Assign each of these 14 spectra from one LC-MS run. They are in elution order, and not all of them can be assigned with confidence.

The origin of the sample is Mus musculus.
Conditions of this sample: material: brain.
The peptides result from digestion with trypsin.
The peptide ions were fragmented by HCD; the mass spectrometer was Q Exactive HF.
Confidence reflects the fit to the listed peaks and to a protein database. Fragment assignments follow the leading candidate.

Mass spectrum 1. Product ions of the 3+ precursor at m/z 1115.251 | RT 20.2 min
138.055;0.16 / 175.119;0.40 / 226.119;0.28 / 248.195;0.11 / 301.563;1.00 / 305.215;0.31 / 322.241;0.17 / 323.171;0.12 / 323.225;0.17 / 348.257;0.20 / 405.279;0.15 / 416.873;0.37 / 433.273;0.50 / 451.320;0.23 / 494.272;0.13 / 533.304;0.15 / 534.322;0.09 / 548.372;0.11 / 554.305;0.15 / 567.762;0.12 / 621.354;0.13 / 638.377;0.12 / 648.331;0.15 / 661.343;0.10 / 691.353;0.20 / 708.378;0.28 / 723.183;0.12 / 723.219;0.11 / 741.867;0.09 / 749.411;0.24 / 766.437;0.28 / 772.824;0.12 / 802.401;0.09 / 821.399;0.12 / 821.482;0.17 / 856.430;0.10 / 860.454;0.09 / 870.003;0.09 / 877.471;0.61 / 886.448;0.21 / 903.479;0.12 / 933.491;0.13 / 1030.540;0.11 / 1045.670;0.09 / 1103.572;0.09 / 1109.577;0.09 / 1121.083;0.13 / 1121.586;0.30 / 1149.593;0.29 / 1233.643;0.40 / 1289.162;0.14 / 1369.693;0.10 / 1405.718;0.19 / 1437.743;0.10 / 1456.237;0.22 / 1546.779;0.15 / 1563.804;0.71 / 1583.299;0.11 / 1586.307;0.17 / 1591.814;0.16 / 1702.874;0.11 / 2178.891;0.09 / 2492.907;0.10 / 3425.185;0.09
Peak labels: {"1563.80": "y16", "877.47": "b5", "433.27": "b1", "1233.64": "y25^2", "175.12": "y1", "305.22": "intact tag", "1121.59": "y22^2+i", "1149.59": "y23^2", "708.38": "y7", "226.12": "internal QP", "749.41": "b4", "691.35": "y7-17", "1546.78": "y16-17", "405.28": "a1", "554.31": "y5", "1289.16": "y26-17^2", "933.49": "y9", "1121.08": "y22^2", "621.35": "b3", "323.17": "internal PPQ", "1030.54": "y10", "1702.87": "y17-17", "1369.69": "y14", "534.32": "b2", "860.45": "y17^2"}
Likeliest peptide: (tmtpro)-QTSQQPAGPPAQQRPPPQGGPPQPGPGPQR as its M+1 isotope (85%)

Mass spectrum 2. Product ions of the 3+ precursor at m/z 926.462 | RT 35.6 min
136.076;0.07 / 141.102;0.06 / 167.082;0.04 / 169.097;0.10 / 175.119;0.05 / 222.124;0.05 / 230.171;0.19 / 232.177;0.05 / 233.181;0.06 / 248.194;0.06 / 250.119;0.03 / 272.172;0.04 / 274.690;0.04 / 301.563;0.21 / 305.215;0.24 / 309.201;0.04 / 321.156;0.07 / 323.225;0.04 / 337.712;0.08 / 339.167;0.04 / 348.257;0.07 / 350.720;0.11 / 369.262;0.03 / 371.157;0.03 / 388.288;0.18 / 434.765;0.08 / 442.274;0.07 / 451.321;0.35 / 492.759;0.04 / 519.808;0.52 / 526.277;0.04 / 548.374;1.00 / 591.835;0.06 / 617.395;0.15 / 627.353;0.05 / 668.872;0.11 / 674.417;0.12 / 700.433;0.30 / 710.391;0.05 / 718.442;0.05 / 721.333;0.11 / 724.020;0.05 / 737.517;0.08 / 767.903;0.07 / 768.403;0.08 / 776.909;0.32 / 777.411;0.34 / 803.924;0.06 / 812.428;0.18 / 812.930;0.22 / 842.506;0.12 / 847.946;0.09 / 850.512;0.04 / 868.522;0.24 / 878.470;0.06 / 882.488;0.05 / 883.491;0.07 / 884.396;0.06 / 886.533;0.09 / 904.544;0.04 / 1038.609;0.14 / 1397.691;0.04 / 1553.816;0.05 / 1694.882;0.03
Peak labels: {"548.37": "y2", "519.81": "b4^2", "451.32": "y1", "777.41": "b10-98^2+i", "776.91": "b10-98^2", "305.22": "intact tag", "812.93": "b11-98^2+i", "812.43": "b11-98^2", "617.40": "y3-98", "1038.61": "b4", "668.87": "b8-98^2", "169.10": "internal AP", "847.95": "b12-98^2", "886.53": "y6-98", "737.52": "b1", "591.84": "b6^2", "141.10": "internal AP-28", "627.35": "b7^2", "718.44": "y4-98", "492.76": "y6^2", "309.20": "y3-98^2", "274.69": "y2^2", "1694.88": "b12-98", "369.26": "b1^2"}
Likeliest peptide: (tmtpro)-K(tmtpro)EGDGSAT(ph)TDAAPATS(ph)PK(tmtpro) as its M+1 isotope (70%); else (tmtpro)-K(tmtpro)EGDGSATT(ph)DAAPATS(ph)PK(tmtpro) as its M+1 isotope (5%)
The doubt is over which residue is modified.

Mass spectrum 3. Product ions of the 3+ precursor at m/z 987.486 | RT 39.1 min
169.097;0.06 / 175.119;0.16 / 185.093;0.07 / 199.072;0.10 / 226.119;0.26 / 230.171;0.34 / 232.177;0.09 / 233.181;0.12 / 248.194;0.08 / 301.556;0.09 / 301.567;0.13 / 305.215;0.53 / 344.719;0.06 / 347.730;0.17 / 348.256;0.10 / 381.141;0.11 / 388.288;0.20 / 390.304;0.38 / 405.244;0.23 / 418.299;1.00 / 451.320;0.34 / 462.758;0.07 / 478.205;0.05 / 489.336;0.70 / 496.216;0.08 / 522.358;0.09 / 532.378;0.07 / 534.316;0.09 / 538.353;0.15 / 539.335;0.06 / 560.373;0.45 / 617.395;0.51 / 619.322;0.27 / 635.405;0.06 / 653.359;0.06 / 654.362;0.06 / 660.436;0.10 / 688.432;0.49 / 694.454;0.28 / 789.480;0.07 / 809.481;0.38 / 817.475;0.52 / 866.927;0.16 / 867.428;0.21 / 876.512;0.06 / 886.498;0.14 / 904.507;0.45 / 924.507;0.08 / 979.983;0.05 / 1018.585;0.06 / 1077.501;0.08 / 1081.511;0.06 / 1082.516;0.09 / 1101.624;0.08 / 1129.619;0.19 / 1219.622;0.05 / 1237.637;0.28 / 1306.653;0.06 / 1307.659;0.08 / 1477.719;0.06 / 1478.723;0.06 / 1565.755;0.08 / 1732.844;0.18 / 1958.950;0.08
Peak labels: {"418.30": "b1", "489.34": "b2", "305.22": "intact tag", "817.48": "b6", "617.40": "b4", "688.43": "b5", "560.37": "b3", "904.51": "b7", "390.30": "a1", "809.48": "y4", "451.32": "y1", "694.45": "y3", "1237.64": "y8", "619.32": "y8^2", "226.12": "internal PQ", "405.24": "y4^2", "867.43": "y14-98^2+i", "1129.62": "b9", "1732.84": "y14-98", "347.73": "y3^2", "866.93": "y14-98^2", "538.35": "y2", "886.50": "b7-18", "660.44": "a5", "1307.66": "y9-98+i", "924.51": "y5", "1101.62": "a9", "789.48": "a6", "185.09": "internal SP", "532.38": "a3", "462.76": "y5^2", "876.51": "a7", "1306.65": "y9-98", "169.10": "internal PA", "1478.72": "y11-98+i", "1477.72": "y11-98", "1219.62": "y8-18"}
Likeliest peptide: (tmtpro)-LAAGAESPQPASGNS(ph)PSEDDRSK(tmtpro) as its M+1 isotope (95%)

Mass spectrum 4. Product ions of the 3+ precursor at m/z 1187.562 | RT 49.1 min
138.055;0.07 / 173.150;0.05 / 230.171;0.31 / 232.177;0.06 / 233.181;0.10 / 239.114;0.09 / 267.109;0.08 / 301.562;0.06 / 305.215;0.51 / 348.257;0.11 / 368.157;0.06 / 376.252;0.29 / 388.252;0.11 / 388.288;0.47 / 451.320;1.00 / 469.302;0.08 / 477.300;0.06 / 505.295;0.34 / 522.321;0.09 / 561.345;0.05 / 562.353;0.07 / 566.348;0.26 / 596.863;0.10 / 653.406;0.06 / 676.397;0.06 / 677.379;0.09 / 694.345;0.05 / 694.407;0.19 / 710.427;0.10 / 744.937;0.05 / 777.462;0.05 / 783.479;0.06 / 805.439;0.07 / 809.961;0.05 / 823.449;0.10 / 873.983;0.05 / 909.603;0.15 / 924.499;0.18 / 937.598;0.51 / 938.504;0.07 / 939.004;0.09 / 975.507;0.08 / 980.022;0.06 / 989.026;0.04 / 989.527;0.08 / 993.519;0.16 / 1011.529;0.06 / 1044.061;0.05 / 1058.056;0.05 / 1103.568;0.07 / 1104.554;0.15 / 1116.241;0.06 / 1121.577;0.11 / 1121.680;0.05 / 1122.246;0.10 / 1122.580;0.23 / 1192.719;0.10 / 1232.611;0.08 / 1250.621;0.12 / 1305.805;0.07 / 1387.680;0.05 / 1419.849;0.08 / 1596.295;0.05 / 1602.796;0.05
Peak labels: {"451.32": "y1", "937.60": "b3", "305.22": "intact tag", "505.30": "b2", "376.25": "b1", "566.35": "y2", "1122.58": "y7-98+i", "694.41": "y3", "924.50": "y5", "993.52": "y6-98", "909.60": "a3", "1250.62": "y8-98", "348.26": "a1", "1121.58": "y7-98", "710.43": "b8^2", "1192.72": "b6", "596.86": "b6^2", "823.45": "y4", "239.11": "internal TH", "939.00": "b12-98^2+i", "677.38": "y3-17", "469.30": "b3^2", "1419.85": "b8", "989.53": "b13-98^2+i", "267.11": "internal HE", "1305.81": "b7", "938.50": "b12-98^2", "562.35": "internal EK(tmtpro)", "805.44": "y4-18", "653.41": "b7^2", "477.30": "a2", "368.16": "internal ETH", "676.40": "y3-18", "694.35": "y9-98^2", "873.98": "b11-98^2", "1387.68": "y9-98", "744.94": "b9-98^2", "1121.68": "b5", "561.35": "b5^2", "989.03": "b13-98^2"}
Likeliest peptide: (tmtpro)-AEK(tmtpro)PSALNS(ph)EEETHEQS(ph)TEQDK(tmtpro) as its M+1 isotope (95%)

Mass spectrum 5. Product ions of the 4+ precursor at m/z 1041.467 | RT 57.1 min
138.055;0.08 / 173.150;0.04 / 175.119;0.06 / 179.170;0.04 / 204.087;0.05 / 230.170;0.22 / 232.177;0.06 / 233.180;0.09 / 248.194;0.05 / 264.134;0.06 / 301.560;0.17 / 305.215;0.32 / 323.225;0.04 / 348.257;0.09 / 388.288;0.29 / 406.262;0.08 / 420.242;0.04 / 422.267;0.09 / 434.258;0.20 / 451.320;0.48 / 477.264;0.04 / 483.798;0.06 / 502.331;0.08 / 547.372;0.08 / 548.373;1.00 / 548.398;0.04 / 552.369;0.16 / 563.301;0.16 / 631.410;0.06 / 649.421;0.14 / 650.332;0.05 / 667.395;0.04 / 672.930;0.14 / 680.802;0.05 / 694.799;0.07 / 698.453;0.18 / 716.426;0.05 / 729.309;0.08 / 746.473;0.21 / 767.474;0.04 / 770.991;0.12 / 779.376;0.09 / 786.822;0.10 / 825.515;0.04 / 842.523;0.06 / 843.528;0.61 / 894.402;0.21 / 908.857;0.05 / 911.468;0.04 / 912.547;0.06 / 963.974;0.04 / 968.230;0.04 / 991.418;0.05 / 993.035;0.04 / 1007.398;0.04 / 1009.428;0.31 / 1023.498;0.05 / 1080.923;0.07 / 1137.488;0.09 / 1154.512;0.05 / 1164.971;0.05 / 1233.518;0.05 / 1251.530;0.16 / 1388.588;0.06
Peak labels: {"548.37": "y2", "843.53": "y5", "451.32": "y1", "305.22": "intact tag", "1009.43": "b6", "746.47": "y4", "894.40": "b5", "434.26": "b1", "563.30": "b2", "1251.53": "b8", "649.42": "y3", "672.93": "y7-98^2", "770.99": "y9-98^2", "786.82": "b11-98^2", "779.38": "b4", "422.27": "y5^2", "1137.49": "b7", "729.31": "b10-98^2", "406.26": "a1", "1080.92": "b16-98^2", "694.80": "b9^2", "912.55": "y6-98", "631.41": "y3-18", "1388.59": "b9", "991.42": "b6-18", "1233.52": "b8-18", "650.33": "b3", "908.86": "b13-98^2", "825.52": "y5-18"}
Likeliest peptide: (tmtpro)-EESEDDQNHS(ph)DEDNTEVS(ph)PVK(tmtpro)S(ph)PPTPK(tmtpro) (95%)

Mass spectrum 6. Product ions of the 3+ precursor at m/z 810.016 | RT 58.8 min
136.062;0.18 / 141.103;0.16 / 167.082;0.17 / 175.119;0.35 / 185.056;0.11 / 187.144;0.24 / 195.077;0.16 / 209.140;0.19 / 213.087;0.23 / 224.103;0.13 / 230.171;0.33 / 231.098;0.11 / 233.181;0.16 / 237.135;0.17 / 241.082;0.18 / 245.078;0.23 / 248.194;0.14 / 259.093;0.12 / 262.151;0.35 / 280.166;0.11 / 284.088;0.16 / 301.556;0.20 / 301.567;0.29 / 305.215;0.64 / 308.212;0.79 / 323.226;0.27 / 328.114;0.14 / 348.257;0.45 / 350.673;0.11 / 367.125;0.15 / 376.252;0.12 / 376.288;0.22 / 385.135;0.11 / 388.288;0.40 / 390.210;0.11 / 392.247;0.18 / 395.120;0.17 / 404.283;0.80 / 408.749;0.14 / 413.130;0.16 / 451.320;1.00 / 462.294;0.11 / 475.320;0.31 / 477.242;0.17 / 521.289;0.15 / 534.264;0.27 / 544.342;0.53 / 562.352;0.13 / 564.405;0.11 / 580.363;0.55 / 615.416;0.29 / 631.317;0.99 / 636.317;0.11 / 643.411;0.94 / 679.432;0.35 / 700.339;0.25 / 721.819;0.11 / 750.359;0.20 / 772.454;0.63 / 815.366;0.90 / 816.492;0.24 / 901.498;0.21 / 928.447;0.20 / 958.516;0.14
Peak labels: {"631.32": "y6", "643.41": "b4-98", "815.37": "y8-98", "404.28": "b1", "305.22": "intact tag", "772.45": "b5-98", "544.34": "b3-98", "175.12": "y1", "262.15": "y2", "475.32": "b2", "534.26": "y5", "700.34": "y7-98", "245.08": "internal DE", "213.09": "internal ET-18", "376.29": "a1", "901.50": "b6-98", "928.45": "y9-98", "241.08": "internal EE-18", "477.24": "y4", "958.52": "b7-98", "259.09": "internal EE", "350.67": "y7-98^2", "390.21": "y3", "231.10": "internal ET"}
Likeliest peptide: (tmtpro)-VAS(ph)VEEGDETLDS(ph)PGSQSR as its M+1 isotope (99%)

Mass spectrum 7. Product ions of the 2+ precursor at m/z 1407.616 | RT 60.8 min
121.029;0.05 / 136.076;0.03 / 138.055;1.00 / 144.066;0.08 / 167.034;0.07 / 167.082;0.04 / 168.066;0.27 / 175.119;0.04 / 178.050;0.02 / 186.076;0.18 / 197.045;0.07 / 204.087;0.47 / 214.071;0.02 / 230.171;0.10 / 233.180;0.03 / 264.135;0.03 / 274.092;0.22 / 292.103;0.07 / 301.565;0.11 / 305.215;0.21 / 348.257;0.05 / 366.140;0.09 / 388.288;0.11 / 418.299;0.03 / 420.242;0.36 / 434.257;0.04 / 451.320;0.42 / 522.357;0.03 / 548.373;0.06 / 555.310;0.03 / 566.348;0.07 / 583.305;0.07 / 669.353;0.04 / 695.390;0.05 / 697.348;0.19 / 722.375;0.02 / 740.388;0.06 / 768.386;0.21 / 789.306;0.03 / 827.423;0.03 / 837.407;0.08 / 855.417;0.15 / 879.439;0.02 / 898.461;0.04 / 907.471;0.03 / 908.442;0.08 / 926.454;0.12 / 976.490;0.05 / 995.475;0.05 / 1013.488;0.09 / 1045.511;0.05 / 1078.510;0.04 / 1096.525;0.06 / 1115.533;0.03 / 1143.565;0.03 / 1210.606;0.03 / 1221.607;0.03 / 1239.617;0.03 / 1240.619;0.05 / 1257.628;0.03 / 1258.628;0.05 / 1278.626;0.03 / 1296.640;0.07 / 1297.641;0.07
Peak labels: {"451.32": "y1", "420.24": "b1", "768.39": "b4", "305.22": "intact tag", "697.35": "b3", "855.42": "b5", "926.45": "b6", "1013.49": "b7", "908.44": "b6-18", "837.41": "b5-18", "1297.64": "b10-98+i", "1296.64": "b10-98", "566.35": "y2", "583.31": "b2", "1096.53": "b8-18", "740.39": "a4", "995.48": "b7-18", "695.39": "y3", "898.46": "a6", "669.35": "a3", "555.31": "a2", "136.08": "imm(Y)", "827.42": "a5", "907.47": "y5-64"}
Likeliest peptide: (tmtpro)-DYNASASTIS(ph)PPSS(ph)M(ox)EEDK(tmtpro) as its M+1 isotope (35%); else (tmtpro)-DYNASASTIS(ph)PPS(ph)SM(ox)EEDK(tmtpro) as its M+1 isotope (25%); else (tmtpro)-DYNASAST(ph)ISPPSS(ph)M(ox)EEDK(tmtpro) as its M+1 isotope (15%); else (tmtpro)-DYNASAST(ph)ISPPS(ph)SM(ox)EEDK(tmtpro) as its M+1 isotope (15%)
The doubt is over which residue is modified.

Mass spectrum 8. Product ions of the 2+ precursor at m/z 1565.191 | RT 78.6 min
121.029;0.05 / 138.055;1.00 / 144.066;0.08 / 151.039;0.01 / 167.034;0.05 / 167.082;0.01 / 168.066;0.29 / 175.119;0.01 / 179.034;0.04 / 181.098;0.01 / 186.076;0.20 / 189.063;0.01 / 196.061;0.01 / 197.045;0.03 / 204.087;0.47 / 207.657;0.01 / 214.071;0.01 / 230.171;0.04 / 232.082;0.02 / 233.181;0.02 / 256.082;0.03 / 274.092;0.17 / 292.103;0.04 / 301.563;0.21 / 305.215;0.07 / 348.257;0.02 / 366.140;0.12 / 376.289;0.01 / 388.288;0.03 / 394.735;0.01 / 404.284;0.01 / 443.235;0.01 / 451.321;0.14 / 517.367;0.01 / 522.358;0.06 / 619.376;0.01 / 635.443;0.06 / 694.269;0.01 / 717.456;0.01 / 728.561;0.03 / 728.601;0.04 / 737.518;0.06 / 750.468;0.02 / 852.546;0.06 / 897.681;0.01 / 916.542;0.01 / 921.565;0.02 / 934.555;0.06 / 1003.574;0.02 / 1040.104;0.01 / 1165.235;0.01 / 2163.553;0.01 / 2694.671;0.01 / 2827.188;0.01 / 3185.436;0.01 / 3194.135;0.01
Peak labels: {"451.32": "y1", "305.22": "intact tag", "934.56": "y6", "852.55": "b2", "522.36": "y2", "737.52": "b1", "635.44": "y3", "921.57": "b3-98", "750.47": "y4", "1003.57": "y7-98", "916.54": "y6-18"}
Likeliest peptide: (tmtpro)-K(tmtpro)DS(ph)FSQES(ph)S(ph)PSS(ph)PSDLAK(tmtpro) (20%); else (tmtpro)-K(tmtpro)DS(ph)FS(ph)QESS(ph)PSS(ph)PSDLAK(tmtpro) (10%); else (tmtpro)-K(tmtpro)DS(ph)FSQESS(ph)PS(ph)S(ph)PSDLAK(tmtpro) (10%); else (tmtpro)-K(tmtpro)DSFS(ph)QES(ph)S(ph)PSS(ph)PSDLAK(tmtpro) (10%)
The doubt is over which residue is modified.

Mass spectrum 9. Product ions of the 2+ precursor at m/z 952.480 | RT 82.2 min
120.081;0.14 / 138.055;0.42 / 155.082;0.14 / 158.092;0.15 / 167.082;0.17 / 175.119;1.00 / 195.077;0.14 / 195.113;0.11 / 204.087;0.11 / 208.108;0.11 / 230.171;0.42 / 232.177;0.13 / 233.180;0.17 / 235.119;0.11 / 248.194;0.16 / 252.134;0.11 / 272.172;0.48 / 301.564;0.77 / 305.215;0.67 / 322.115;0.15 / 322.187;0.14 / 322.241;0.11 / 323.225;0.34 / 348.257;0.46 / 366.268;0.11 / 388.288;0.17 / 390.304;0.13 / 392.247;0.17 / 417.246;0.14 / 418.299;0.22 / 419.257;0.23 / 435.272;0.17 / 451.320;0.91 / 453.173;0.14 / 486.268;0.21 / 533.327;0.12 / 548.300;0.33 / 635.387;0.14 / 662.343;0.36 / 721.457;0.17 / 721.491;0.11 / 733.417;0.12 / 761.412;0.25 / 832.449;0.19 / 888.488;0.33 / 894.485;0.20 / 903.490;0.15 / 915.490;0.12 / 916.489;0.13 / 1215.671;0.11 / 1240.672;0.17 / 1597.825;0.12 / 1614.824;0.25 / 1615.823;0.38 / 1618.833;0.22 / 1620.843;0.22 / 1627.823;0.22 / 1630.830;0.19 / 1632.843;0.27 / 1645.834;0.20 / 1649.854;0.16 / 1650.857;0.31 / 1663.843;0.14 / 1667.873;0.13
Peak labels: {"175.12": "y1", "305.22": "intact tag", "662.34": "b3", "548.30": "b2", "761.41": "b4", "419.26": "b1", "486.27": "y4-98", "832.45": "b5", "158.09": "y1-17", "417.25": "y3", "916.49": "b6-18+i", "915.49": "b6-18", "733.42": "a4"}
Likeliest peptide: (tmtpro)-NENVATLSVSS(ph)LER as its M+1 isotope (65%); else (tmtpro)-NENVAT(ph)LSVSSLER as its M+1 isotope (15%); else (tmtpro)-NENVATLS(ph)VSSLER as its M+1 isotope (5%)
The doubt is over which residue is modified.

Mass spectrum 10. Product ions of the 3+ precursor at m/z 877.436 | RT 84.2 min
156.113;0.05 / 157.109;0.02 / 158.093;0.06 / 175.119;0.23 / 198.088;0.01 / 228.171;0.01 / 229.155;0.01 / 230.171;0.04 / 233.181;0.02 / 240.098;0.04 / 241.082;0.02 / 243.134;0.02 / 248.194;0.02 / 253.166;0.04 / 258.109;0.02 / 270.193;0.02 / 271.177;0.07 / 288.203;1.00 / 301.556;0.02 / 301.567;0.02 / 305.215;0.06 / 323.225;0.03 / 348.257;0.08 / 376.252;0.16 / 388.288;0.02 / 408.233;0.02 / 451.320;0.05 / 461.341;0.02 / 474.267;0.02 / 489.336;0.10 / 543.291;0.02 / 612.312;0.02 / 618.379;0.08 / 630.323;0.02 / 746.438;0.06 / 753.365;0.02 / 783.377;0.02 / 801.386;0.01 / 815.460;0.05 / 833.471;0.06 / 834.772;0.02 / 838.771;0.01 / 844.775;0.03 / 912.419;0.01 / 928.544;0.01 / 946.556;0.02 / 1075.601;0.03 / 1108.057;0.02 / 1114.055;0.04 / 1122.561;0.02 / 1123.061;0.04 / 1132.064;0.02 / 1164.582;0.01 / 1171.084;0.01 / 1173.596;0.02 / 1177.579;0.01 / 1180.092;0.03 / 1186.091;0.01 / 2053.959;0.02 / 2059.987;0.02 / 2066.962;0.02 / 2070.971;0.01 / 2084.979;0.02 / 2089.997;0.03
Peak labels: {"288.20": "y2", "175.12": "y1", "376.25": "b1", "489.34": "b2", "618.38": "b3", "348.26": "a1", "271.18": "y2-17", "833.47": "b5", "305.22": "intact tag", "158.09": "y1-17", "746.44": "b4", "815.46": "b5-18", "1123.06": "b18-98^2+i", "240.10": "internal EQ-18", "1075.60": "b7", "157.11": "y1-18", "270.19": "y2-18", "946.56": "b6", "461.34": "a2", "630.32": "y6-98", "1122.56": "b18-98^2", "243.13": "internal IE", "543.29": "y5-98", "474.27": "y4", "258.11": "internal EQ", "928.54": "b6-18"}
Likeliest peptide: (tmtpro)-AIEQSIEQEEGLNRSS(ph)ADLR as its M+1 isotope (85%); else (tmtpro)-AIEQSIEQEEGLNRS(ph)SADLR as its M+1 isotope (15%)
The doubt is over which residue is modified.

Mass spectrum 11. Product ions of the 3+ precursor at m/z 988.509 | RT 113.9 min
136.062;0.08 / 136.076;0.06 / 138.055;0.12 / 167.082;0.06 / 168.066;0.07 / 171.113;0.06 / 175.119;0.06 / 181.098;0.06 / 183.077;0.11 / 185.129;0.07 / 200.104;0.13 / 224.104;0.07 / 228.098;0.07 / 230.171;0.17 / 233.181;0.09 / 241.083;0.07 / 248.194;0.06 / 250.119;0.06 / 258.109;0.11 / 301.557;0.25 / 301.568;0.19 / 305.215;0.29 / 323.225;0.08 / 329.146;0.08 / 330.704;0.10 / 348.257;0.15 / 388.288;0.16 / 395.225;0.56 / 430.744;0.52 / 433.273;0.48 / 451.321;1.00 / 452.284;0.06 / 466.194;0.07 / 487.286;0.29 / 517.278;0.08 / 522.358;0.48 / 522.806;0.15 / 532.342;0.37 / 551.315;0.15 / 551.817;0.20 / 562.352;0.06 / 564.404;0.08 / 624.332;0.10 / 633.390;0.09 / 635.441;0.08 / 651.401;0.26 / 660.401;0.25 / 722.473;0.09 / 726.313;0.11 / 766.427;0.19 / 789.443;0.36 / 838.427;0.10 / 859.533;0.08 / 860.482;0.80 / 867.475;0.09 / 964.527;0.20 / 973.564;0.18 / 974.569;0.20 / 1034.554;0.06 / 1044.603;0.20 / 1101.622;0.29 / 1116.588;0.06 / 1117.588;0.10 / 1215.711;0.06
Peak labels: {"451.32": "y1", "860.48": "b5", "522.36": "y2", "433.27": "b1", "532.34": "b2", "789.44": "b4", "305.22": "intact tag", "1101.62": "b8", "651.40": "y3", "660.40": "b3", "1044.60": "b7", "964.53": "y6", "974.57": "b6+i", "766.43": "y4", "973.56": "b6", "200.10": "internal AQ", "258.11": "internal QE", "633.39": "y3-18", "867.48": "y5", "517.28": "y7-98^2", "329.15": "internal QEA", "185.13": "internal AI", "171.11": "internal GI"}
Likeliest peptide: (tmtpro)-QVQEAIAGISSAAQATS(ph)PTDEAK(tmtpro) as its M+2 isotope (75%); else (tmtpro)-QVQEAIAGIS(ph)SAAQATSPTDEAK(tmtpro) as its M+2 isotope (10%); else (tmtpro)-QVQEAIAGISS(ph)AAQATSPTDEAK(tmtpro) as its M+2 isotope (5%)
The doubt is over which residue is modified.

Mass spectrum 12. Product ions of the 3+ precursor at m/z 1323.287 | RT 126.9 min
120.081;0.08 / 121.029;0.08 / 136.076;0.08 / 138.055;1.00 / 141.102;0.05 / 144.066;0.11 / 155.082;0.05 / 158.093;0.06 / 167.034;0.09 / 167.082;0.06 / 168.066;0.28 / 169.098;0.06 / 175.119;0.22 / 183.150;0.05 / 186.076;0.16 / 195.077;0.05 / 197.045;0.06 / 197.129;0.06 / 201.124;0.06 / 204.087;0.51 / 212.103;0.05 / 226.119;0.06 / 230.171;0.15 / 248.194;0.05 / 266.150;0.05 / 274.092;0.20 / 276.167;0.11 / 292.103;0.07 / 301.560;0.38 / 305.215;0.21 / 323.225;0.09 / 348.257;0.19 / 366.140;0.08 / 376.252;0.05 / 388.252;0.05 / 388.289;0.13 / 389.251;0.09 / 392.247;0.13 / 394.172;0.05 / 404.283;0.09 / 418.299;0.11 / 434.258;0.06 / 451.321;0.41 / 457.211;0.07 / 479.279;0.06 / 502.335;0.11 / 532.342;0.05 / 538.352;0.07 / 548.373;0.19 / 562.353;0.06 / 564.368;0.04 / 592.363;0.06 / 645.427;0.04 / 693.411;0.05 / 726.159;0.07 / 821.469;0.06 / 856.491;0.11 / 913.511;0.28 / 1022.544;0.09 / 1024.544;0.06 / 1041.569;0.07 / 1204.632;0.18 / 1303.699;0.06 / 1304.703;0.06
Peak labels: no assignments
Likeliest peptide: no confident match

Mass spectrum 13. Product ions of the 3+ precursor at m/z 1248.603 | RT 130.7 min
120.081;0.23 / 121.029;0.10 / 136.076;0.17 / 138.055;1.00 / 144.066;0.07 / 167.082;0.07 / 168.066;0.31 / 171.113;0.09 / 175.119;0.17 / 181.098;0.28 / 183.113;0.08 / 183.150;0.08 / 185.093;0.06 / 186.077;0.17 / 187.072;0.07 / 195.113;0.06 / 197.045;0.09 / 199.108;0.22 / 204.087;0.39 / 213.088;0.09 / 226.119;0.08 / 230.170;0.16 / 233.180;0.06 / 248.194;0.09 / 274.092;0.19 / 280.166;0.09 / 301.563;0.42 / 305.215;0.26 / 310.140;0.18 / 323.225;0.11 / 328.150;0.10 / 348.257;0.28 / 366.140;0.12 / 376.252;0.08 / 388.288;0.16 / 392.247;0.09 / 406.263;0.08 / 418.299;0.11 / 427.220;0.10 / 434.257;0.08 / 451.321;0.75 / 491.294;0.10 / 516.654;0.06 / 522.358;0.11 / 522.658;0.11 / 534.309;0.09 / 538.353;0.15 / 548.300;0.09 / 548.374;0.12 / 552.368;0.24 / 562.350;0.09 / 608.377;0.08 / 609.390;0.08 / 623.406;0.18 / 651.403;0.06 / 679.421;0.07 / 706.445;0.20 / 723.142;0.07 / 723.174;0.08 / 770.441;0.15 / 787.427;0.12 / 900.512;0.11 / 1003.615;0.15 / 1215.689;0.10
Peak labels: {"451.32": "y1", "305.22": "intact tag", "552.37": "y2", "120.08": "imm(F)", "706.45": "y4-64", "623.41": "y3", "1003.62": "y7-64", "770.44": "y4", "491.29": "b1", "1215.69": "y9-64", "534.31": "y7^2"}
Likeliest peptide: (tmtpro)-WNSNDFIDAFAS(ph)PTEVEGVPDPTVM(ox)ATK(tmtpro) as its M+1 isotope (25%); else (tmtpro)-WNS(ph)NDFIDAFASPTEVEGVPDPTVM(ox)ATK(tmtpro) as its M+1 isotope (25%)
The doubt is over which residue is modified.

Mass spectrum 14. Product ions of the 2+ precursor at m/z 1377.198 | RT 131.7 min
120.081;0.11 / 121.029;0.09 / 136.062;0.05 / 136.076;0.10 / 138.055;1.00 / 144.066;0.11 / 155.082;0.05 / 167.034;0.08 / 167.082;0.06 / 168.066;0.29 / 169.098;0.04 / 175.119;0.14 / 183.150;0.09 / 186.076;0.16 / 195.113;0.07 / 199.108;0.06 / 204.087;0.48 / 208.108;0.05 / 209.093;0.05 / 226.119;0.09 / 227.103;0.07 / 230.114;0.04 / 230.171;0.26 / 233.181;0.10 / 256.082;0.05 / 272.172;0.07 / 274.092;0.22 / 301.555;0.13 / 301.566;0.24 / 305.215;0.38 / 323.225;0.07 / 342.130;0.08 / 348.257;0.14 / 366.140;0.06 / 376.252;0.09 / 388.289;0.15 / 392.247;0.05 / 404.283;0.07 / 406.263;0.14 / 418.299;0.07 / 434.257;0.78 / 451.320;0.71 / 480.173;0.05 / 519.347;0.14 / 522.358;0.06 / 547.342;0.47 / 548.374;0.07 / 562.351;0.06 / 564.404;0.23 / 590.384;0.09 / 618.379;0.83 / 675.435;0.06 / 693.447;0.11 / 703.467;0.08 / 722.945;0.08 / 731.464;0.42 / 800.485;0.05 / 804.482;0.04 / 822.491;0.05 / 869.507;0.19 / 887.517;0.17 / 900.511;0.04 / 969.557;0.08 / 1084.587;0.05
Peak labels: {"618.38": "b3", "434.26": "b1", "451.32": "y1", "547.34": "b2", "731.46": "b4", "305.22": "intact tag", "564.40": "y2", "887.52": "b6-98", "406.26": "a1", "519.35": "a2", "120.08": "imm(F)", "693.45": "y3", "590.38": "a3", "703.47": "a4", "969.56": "y5", "342.13": "internal PED", "227.10": "internal PE", "199.11": "internal PE-28", "675.44": "y3-18", "1084.59": "y6", "209.09": "internal PE-18", "800.49": "b5-18", "822.49": "y4", "230.11": "internal TQ", "804.48": "y4-18"}
Likeliest peptide: (tmtpro)-ELALSS(ph)PEDLTQDFEELK(tmtpro) as its M+1 isotope (70%); else (tmtpro)-ELALS(ph)SPEDLTQDFEELK(tmtpro) as its M+1 isotope (25%)
The doubt is over which residue is modified.